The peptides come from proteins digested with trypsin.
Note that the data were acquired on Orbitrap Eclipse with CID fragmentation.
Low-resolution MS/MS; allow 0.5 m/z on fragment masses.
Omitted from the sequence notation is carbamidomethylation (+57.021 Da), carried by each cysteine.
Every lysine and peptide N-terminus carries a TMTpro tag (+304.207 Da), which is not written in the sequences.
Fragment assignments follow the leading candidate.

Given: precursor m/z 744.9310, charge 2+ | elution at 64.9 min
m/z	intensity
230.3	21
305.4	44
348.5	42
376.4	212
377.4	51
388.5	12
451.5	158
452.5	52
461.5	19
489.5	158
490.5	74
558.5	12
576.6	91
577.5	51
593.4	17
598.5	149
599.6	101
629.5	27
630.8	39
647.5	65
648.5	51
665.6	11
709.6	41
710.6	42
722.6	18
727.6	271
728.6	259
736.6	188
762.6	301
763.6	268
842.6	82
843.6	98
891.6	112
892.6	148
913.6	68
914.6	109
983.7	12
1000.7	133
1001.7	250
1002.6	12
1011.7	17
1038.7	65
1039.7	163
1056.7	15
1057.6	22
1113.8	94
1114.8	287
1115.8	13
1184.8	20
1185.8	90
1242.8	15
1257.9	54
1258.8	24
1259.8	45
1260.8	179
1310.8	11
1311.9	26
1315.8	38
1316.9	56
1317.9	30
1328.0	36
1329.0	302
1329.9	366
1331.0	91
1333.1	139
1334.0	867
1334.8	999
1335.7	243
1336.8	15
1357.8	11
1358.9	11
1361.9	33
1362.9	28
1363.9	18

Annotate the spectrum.
b(5) = 762.6; y(3) = 727.6; b(1) = 376.4; y(1) = 451.5; b(2) = 489.5; y(2) = 598.5; y(6) = 1000.7; b(6) = 891.6; y(7) = 1113.8; b(3) = 576.6; y(4) = 842.6; y(5) = 913.6; b(7) = 1038.7; b(4) = 647.5; y(1)+i = 452.5; b(1)+i = 377.4; a(1) = 348.5; y(3)-NH3 = 710.6; y(3)-H2O = 709.6; b(4)-H2O = 629.5; a(2) = 461.5; b(3)-H2O = 558.5

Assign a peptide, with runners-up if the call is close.
ALSADEFK, probability 99%